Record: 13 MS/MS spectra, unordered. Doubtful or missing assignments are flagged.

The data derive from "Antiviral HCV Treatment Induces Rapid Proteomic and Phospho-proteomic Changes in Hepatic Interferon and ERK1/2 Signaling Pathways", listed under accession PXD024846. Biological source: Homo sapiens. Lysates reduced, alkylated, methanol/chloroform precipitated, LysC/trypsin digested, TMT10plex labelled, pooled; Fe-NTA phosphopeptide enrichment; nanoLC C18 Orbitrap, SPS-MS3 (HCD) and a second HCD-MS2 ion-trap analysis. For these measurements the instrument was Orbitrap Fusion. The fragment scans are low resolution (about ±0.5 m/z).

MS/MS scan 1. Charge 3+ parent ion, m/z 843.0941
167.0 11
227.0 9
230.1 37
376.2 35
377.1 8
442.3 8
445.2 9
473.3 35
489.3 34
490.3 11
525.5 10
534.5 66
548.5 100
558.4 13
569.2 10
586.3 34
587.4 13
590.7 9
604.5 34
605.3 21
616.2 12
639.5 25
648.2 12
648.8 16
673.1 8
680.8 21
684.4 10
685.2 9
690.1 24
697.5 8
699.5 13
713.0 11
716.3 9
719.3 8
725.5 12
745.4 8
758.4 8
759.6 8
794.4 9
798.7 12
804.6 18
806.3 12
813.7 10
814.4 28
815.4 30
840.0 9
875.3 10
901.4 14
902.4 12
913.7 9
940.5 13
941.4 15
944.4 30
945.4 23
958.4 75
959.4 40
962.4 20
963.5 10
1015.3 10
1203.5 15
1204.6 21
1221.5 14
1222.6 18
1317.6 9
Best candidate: [TMT6plex]-GSVILDSGHLS[Phospho]TASSSDDLK[TMT6plex]
Confidence: weak, 45%
Other possibilities: [TMT6plex]-GSVILDSGHLST[Phospho]ASSSDDLK[TMT6plex] (very weak, 20%); [TMT6plex]-GSVILDSGHLSTASS[Phospho]SDDLK[TMT6plex] (very weak, 20%); [TMT6plex]-GSVILDSGHLSTAS[Phospho]SSDDLK[TMT6plex] (very weak, 10%)
Positional isomers that this scan does not fully resolve.
From protein: Unconventional myosin-XVIIIa (MYO18A, Q92614)
Position in protein: 88-107
Organism: Homo sapiens
Observed mass: 2526.260 Da
Peak identities for the first candidate: b9++ = 548.5; b8 = 958.4; b8 13C = 959.4; b3 = 473.3; y1 = 376.2; y2 = 489.3; b4 = 586.3; b6 = 814.4; b11-H3PO4++ = 639.5; b12-H3PO4++ = 690.1; b7 = 901.4; b8-H2O = 940.5; b5 = 699.5; b4 13C = 587.4; y5 = 806.3; y16+++ = 648.2; b13-H3PO4++ = 725.5; y2 13C = 490.3; y13++ = 813.7; a3 = 445.2; y1 13C = 377.1; y4 = 719.3

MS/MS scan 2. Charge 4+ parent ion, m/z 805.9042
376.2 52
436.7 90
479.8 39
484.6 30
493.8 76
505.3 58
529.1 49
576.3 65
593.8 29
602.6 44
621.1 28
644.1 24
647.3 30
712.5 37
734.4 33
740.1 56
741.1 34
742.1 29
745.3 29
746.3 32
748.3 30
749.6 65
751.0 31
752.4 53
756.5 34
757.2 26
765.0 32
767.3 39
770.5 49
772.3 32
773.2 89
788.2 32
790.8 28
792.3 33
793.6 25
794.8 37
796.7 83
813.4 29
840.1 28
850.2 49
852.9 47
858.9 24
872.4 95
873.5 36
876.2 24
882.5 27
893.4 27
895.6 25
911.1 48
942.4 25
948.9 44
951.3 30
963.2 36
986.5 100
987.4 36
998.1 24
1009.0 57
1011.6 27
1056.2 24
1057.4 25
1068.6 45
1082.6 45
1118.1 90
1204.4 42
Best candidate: no peptide assigned
Observed mass: 3219.588 Da

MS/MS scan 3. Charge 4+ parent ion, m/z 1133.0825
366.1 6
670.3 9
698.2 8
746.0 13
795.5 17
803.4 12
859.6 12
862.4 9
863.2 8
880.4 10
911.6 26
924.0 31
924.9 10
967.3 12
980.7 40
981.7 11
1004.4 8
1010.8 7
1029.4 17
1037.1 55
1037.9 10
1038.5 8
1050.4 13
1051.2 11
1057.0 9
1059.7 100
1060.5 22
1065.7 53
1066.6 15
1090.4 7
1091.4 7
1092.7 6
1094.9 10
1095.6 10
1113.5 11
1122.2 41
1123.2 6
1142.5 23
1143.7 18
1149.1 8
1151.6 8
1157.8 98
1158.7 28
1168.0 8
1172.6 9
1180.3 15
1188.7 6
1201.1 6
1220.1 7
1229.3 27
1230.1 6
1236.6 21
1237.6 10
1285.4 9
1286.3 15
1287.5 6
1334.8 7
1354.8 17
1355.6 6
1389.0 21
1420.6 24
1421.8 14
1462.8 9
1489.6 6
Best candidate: [TMT6plex]-QLTAC[Carbamidomethyl]PELPHNVQEILGLAPPAEPHS[Phospho]PSPTASPLPLSPTR
Confidence: moderate, 80%
Other possibilities: [TMT6plex]-QLTAC[Carbamidomethyl]PELPHNVQEILGLAPPAEPHSPS[Phospho]PTASPLPLSPTR (very weak, 20%)
Positional isomers that this scan does not fully resolve.
From protein: TBC1 domain family member 17 (TBC1D17, Q9HA65)
Position in protein: 577-616
Organism: Homo sapiens
Observed mass: 4528.301 Da
Peak identities for the first candidate: y21-H3PO4++ or y20++ = 1059.7; b19++ = 1157.8; b17++ = 1065.7; b18++ = 1122.2; b15++ or y28+++ = 980.7; b14++ = 924.0; y24++ = 1229.3; y17++ = 911.6; y14 = 1420.6; b8 = 1142.5; y12 = 1236.6; b8 13C = 1143.7; b23++ = 1354.8; b12++ = 795.5; b7 = 1029.4; y24-H3PO4++ = 1180.3; y14 13C = 1421.8; b11++ = 746.0; y9 = 967.3; b13++ = 859.6; b5 = 803.4; y22-H3PO4++ = 1094.9; y12 13C = 1237.6; y8 = 880.4; b25-H2O++ or a11 = 1462.8; y6 = 670.3; y25++ = 1285.4; y23-H3PO4++ = 1151.6; y10 = 1038.5; y24-H2O++ = 1220.1; y15-H3PO4 = 1489.6

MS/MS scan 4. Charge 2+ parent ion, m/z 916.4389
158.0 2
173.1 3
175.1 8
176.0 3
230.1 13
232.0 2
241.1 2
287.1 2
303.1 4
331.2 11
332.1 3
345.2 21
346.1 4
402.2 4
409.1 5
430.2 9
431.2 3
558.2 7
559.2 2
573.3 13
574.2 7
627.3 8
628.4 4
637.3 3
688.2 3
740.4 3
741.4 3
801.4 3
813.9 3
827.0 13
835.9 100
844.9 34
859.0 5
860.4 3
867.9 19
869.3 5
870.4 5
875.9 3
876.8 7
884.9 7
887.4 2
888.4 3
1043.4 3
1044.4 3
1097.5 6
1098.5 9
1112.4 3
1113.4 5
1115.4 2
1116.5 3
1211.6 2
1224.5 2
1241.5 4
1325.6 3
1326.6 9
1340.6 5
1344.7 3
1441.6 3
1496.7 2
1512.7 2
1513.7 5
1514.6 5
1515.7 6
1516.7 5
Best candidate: [TMT6plex]-TVQS[Phospho]LEIDLDSM[Oxidation]R
Confidence: very strong, 98%
PTMs: a TMT 6/10/11-plex tag on the N-terminus, phosphorylation on S4 and oxidation on M12
Backbone bonds with an ion: 6 of 12
From protein: Keratin, type I cytoskeletal 18 (KRT18, P05783)
Position in protein: 302-314
Organism: Homo sapiens
Observed mass: 1830.863 Da
Order not shown by the fragments: S4-D8, L9-D10, S11-M12
Peak identities: precursor-H3PO4++ = 867.9; b1 = 331.2; b2 = 430.2; y1 = 175.1; b4-H3PO4 = 627.3; b3 = 558.2; b8-H3PO4 = 1097.5; b6-H3PO4 = 869.3; y3 = 409.1; a1 = 303.1; a2 = 402.2; y5 = 637.3; b5-H3PO4 = 740.4; b10-H3PO4 = 1325.6; b2 13C = 431.2; b3 13C = 559.2; y1-NH3 = 158.0

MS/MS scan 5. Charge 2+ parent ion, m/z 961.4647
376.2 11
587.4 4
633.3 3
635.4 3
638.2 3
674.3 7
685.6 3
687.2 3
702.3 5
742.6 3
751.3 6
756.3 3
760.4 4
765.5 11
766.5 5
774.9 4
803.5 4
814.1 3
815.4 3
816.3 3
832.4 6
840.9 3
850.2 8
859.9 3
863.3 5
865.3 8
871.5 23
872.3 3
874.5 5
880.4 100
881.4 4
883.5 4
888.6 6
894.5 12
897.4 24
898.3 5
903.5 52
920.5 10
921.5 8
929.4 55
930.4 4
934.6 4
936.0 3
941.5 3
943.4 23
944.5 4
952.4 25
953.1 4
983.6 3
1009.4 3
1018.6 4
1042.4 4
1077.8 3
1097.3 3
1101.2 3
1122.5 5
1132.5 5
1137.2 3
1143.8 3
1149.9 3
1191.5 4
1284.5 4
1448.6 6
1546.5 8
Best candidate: [TMT6plex]-TTNSS[Phospho]LEEIM[Oxidation]DK[TMT6plex]
Confidence: strong, 90%
PTMs: a TMT 6/10/11-plex tag on the N-terminus, phosphorylation on S5, oxidation on M10 and a TMT 6/10/11-plex tag on K12
Backbone bonds with an ion: 7 of 11
From protein: Intermembrane lipid transfer protein VPS13C (VPS13C, Q709C8)
Position in protein: 733-744
Organism: Homo sapiens
Observed mass: 1920.915 Da
Order not shown by the fragments: T1-S4, M10-D11
Peak identities: y5 = 880.4; precursor-H2O++ = 952.4; y1 = 376.2; b11 = 1546.5; b11-H3PO4 = 1448.6; y4 = 751.3; y7 = 1122.5; b5-H3PO4 = 702.3; y5-NH3 = 863.3; y5 13C = 881.4; b9 = 1284.5; y8-H3PO4 = 1191.5; b7-H3PO4 = 944.5; b7 = 1042.4; b6-H3PO4 = 815.4; y3 = 638.2; y6 = 1009.4; b4 = 633.3

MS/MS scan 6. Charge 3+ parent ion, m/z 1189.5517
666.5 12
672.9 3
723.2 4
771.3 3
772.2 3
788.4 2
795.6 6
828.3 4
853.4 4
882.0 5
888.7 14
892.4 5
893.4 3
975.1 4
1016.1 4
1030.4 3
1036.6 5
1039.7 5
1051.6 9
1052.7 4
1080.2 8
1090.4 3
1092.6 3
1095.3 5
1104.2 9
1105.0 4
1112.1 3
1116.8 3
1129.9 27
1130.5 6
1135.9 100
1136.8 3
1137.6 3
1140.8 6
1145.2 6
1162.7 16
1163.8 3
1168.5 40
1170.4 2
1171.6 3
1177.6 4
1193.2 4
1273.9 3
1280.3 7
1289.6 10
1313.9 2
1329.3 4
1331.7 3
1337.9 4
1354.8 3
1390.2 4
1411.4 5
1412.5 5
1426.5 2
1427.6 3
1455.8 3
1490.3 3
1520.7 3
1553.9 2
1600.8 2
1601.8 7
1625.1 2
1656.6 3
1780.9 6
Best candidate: unidentified
Observed mass: 3565.633 Da

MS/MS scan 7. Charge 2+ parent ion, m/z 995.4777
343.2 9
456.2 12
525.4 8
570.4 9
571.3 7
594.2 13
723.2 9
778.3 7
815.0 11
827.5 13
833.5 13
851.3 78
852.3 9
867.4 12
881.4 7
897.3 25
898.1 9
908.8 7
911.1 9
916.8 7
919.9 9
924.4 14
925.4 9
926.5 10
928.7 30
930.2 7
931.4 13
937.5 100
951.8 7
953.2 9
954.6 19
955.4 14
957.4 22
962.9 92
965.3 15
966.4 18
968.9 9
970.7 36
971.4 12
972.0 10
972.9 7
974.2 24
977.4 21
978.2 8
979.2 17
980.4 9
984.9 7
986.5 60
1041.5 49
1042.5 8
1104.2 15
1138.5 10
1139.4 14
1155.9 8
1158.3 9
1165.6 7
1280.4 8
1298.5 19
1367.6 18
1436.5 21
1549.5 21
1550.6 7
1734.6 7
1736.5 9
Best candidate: [TMT6plex]-LIS[Phospho]SSQVDQETGFNR
Confidence: strong, 90%
Other possibilities: [TMT6plex]-LISS[Phospho]SQVDQETGFNR (very weak, 10%)
Positional isomers that this scan does not fully resolve.
PTMs: a TMT 6/10/11-plex tag on the N-terminus and phosphorylation on S3
Backbone bonds with an ion: 8 of 14
From protein: E3 ubiquitin-protein ligase Praja-2 (PJA2, O43164)
Position in protein: 321-335
Organism: Homo sapiens
Observed mass: 1988.941 Da
Order not shown by the fragments: S5-V7, T11-R15
Peak identities for the first candidate: y7 = 851.3; precursor-H2O++ = 986.5; b8-H3PO4 = 1041.5; a6 = 897.3; y14-H3PO4 = 1549.5; y13-H3PO4 = 1436.5; b10-H3PO4 = 1298.5; y12 = 1367.6; y8 = 966.4; b8 = 1139.4; y5 = 594.2; b6-H3PO4 = 827.5; b2 = 456.2; b7-H3PO4 = 926.5; b1 = 343.2; y7 13C = 852.3; y6 = 723.2; y11 = 1280.4; b3-H3PO4 = 525.4; b8-H3PO4 13C = 1042.5; y14-H3PO4 13C = 1550.6

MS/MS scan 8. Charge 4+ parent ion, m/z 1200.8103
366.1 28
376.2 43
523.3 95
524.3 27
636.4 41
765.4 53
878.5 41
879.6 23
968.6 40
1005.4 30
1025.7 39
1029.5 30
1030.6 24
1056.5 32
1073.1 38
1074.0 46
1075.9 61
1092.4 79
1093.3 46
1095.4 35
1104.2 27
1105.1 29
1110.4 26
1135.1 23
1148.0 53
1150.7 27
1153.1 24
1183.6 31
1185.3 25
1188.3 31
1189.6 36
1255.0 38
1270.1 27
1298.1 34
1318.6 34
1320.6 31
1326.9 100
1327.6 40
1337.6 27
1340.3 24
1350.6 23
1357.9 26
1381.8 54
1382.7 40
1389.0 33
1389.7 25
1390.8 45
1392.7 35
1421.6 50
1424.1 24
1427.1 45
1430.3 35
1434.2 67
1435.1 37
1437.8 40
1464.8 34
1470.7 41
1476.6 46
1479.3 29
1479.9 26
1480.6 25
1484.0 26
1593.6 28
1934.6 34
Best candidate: unidentified
Observed mass: 4799.212 Da

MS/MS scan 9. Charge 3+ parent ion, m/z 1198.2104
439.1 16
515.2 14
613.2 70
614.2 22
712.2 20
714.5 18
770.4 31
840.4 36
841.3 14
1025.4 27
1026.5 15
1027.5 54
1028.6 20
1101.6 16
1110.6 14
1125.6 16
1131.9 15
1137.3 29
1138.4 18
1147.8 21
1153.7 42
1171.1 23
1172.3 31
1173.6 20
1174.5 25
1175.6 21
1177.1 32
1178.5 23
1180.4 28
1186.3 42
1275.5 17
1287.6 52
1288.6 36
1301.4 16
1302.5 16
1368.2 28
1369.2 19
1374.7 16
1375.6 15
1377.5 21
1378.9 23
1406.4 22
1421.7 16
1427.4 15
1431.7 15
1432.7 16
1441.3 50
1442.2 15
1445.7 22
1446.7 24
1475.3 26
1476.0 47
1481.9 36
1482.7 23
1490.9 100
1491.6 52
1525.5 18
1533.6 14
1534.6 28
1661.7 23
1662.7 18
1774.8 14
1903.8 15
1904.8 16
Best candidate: [TMT6plex]-DAPSGIGSIFLSASELEDGSEEM[Oxidation]GQGAVSSS[Phospho]PR
Confidence: strong, 90%
Other possibilities: [TMT6plex]-DAPSGIGSIFLSASELEDGSEEM[Oxidation]GQGAVSS[Phospho]SPR (very weak, 5%)
Positional isomers that this scan does not fully resolve.
PTMs: a TMT 6/10/11-plex tag on the N-terminus, oxidation on M23 and phosphorylation on S31
Backbone bonds with an ion: 16 of 32
From protein: Interferon-induced protein with tetratricopeptide repeats 3 (IFIT3, O14879)
Position in protein: 448-480
Organism: Homo sapiens
Observed mass: 3591.609 Da
Order not shown by the fragments: D1-I6, G7-I9, S14-L16, D18-E21, G24-Q25, G26-A27, S31-R33
Peak identities for the first candidate: b28++ = 1490.9; y5 = 613.2; b9 = 1027.5; b11 = 1287.6; b27++ = 1441.3; y22++ = 1153.7; y8 = 840.4; b28-H2O++ = 1481.9; b11 13C = 1288.6; b6 = 770.4; y11 = 1172.3; b25-H2O++ = 1368.2; b29++ = 1534.6; y10 = 1025.4; b10 = 1174.5; b13 13C = 1446.7; b15 or b31++ = 1661.7; b13 = 1445.7; b10 13C = 1175.6; b25++ = 1377.5; y6 = 712.2; b9 13C = 1028.6; b23-H2O++ = 1275.5; y12 = 1301.4; b17 13C = 1904.8; b12 = 1374.7; y3 = 439.1; y12 13C = 1302.5; y10 13C = 1026.5; b12 13C = 1375.6; b17 = 1903.8; y5-H3PO4 = 515.2; y8 13C = 841.3; b16 = 1774.8

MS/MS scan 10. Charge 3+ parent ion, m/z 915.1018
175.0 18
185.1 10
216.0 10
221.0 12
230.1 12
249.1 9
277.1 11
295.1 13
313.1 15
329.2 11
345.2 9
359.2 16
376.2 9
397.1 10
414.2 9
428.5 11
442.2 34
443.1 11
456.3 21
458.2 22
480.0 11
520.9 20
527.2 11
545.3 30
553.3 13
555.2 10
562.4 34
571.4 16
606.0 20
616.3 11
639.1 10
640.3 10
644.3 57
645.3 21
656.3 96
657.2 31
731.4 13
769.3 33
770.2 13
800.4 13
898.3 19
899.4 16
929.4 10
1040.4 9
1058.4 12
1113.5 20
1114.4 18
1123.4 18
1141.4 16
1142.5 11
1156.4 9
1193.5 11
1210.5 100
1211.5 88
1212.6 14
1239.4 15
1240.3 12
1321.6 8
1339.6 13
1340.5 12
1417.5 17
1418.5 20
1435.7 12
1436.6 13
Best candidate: [TMT6plex]-VESVSS[Phospho]EETFEPSQELPAEALR
Confidence: strong, 90%
Other possibilities: [TMT6plex]-VESVS[Phospho]SEETFEPSQELPAEALR (very weak, 5%)
Positional isomers that this scan does not fully resolve.
PTMs: a TMT 6/10/11-plex tag on the N-terminus and phosphorylation on S6
Backbone bonds with an ion: 13 of 21
From protein: Glycogenin-2 (GYG2, O15488)
Position in protein: 418-439
Organism: Homo sapiens
Observed mass: 2742.284 Da
Order not shown by the fragments: S6-E8, T9-F10, S13-E15, P17-E19, A20-L21
Peak identities for the first candidate: y11 = 1210.5; y6 = 656.3; y11 13C = 1211.5; b4 = 644.3; y7 = 769.3; y6 13C = 657.2; b3 = 545.3; b2 = 458.2; b4 13C = 645.3; y11++ = 606.0; y10 = 1113.5; b6 or y8 = 898.3; y1 = 175.0; y3 = 359.2; b9-H2O = 1239.4; b6-H3PO4 = 800.4; y12 = 1339.6; y7 13C = 770.2; b5 = 731.4; b9-H2O 13C = 1240.3; b8-H3PO4 = 1058.4; y12 13C = 1340.5; b3-H2O = 527.2; b1 = 329.2; a4 = 616.3; y11-NH3 or b19++ = 1193.5; b7-H3PO4 = 929.4; b8 = 1156.4; y12-H2O = 1321.6

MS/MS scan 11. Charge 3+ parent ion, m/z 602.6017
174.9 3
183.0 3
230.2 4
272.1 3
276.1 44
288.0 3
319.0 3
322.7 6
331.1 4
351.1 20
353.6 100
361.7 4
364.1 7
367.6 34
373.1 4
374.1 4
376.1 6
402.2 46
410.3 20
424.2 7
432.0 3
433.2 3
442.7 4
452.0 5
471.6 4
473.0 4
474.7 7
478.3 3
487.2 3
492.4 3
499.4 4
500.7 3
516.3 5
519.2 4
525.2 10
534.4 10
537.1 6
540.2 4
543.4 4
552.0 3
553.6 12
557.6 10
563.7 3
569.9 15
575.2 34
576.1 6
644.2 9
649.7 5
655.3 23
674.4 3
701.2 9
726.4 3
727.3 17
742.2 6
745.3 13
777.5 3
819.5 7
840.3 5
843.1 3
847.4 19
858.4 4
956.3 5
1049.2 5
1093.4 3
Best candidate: [TMT6plex]-TAPSS[Phospho]PLTS[Phospho]PSDTR
Confidence: moderate, 75%
Other possibilities: [TMT6plex]-TAPS[Phospho]SPLTS[Phospho]PSDTR (very weak, 20%)
Positional isomers that this scan does not fully resolve.
From protein: Testis-expressed protein 2 (TEX2, Q8IWB9)
Position in protein: 262-275
Organism: Homo sapiens
Observed mass: 1804.783 Da
Peak identities for the first candidate: b2 = 402.2; y2 = 276.1; y5 = 575.2; b5-H3PO4 = 655.3; precursor-H3PO4+++ = 569.9; y7-H3PO4 = 745.3; y6-H3PO4 = 644.2; y6-H3PO4++ = 322.7; y5 13C = 576.1; y6 = 742.2; y8 = 956.3; y8-H3PO4 = 858.4; b3 = 499.4; b1 = 331.1

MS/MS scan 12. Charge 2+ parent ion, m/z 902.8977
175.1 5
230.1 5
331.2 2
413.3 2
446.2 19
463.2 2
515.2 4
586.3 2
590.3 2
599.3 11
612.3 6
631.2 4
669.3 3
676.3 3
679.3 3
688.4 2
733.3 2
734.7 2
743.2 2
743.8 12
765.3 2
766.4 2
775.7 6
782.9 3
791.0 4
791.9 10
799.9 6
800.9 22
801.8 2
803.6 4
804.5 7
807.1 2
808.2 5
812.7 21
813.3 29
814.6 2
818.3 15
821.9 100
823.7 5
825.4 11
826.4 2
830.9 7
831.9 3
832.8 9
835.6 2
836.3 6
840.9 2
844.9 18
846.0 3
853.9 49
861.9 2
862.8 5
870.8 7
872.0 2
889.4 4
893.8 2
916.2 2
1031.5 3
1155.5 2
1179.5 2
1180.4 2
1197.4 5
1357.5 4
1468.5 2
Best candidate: [TMT6plex]-TDS[Phospho]TSDGRPAWM[Oxidation]R
Confidence: moderate, 70%
Other possibilities: [TMT6plex]-TDSTS[Phospho]DGRPAWM[Oxidation]R (very weak, 25%); [TMT6plex]-TDST[Phospho]SDGRPAWM[Oxidation]R (very weak, 5%)
Positional isomers that this scan does not fully resolve.
From protein: Cytoplasmic dynein 1 heavy chain 1 (DYNC1H1, Q14204)
Position in protein: 4366-4378
Organism: Homo sapiens
Observed mass: 1803.781 Da
Peak identities for the first candidate: precursor-H3PO4++ = 853.9; b2 = 446.2; b6-H3PO4 = 818.3; y1 = 175.1; y7 = 889.4; b3-H3PO4 = 515.2; b8-H3PO4 = 1031.5; y5 = 676.3; b6 = 916.2; b1 = 331.2

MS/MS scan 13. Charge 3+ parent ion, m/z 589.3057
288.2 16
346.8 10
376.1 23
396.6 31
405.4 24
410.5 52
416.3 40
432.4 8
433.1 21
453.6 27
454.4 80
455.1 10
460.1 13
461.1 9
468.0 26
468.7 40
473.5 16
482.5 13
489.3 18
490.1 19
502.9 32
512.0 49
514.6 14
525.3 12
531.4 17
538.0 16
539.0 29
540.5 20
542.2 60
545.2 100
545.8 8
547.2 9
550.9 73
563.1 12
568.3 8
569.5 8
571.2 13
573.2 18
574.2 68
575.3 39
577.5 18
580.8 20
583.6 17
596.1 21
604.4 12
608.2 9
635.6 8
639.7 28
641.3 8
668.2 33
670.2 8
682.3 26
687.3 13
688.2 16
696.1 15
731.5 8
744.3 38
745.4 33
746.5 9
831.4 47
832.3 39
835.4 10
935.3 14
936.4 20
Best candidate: [TMT6plex]-QITS[Phospho]PVSGINGDIR
Confidence: moderate, 80%
Other possibilities: [TMT6plex]-QIT[Phospho]SPVSGINGDIR (very weak, 15%)
Positional isomers that this scan does not fully resolve.
From protein: Hepatocyte nuclear factor 4-alpha (HNF4A, P41235)
Position in protein: 164-177
Organism: Homo sapiens
Observed mass: 1764.895 Da
Peak identities for the first candidate: y5 = 574.2; b7++ = 512.0; y8 = 831.4; y8++ = 416.3; y7 = 744.3; b7-H2O++ = 502.9; b11++ = 682.3; b8++ = 540.5; precursor-H2O+++ = 583.6; y2 = 288.2; b6 = 935.3; y4 = 460.1; y6 = 687.3; b4-H3PO4 = 641.3